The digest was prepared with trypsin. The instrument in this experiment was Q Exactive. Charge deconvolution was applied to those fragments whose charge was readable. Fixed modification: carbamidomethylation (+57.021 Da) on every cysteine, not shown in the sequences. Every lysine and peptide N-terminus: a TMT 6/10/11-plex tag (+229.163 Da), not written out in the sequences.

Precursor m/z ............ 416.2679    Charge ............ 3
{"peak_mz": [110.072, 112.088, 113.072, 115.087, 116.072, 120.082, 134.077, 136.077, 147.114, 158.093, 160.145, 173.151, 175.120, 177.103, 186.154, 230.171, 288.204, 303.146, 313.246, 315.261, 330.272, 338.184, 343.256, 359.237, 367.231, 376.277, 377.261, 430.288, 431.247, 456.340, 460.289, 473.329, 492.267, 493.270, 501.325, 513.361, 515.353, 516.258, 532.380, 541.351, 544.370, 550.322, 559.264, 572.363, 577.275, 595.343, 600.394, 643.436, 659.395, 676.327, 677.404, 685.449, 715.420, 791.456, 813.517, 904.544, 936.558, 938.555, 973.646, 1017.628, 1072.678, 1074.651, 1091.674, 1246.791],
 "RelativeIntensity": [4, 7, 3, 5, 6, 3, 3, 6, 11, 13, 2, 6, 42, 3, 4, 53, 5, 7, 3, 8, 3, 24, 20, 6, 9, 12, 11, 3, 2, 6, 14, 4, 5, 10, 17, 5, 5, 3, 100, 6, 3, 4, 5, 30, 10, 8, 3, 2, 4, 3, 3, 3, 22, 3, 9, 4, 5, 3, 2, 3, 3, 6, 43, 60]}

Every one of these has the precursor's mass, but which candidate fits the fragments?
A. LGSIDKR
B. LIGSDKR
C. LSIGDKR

B (LIGSDKR).

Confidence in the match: very high
Matched peaks:
112.088 → immonium R-NH3
158.093 → y1-NH3
175.120 → y1
230.171 → tag ion
315.261 → a1
343.256 → b1
456.340 → b2
513.361 → b3
515.353 → y2-NH3
532.380 → y2
600.394 → b4
715.420 → b5
791.456 → y5
904.544 → y6
1072.678 → b6
1246.791 → p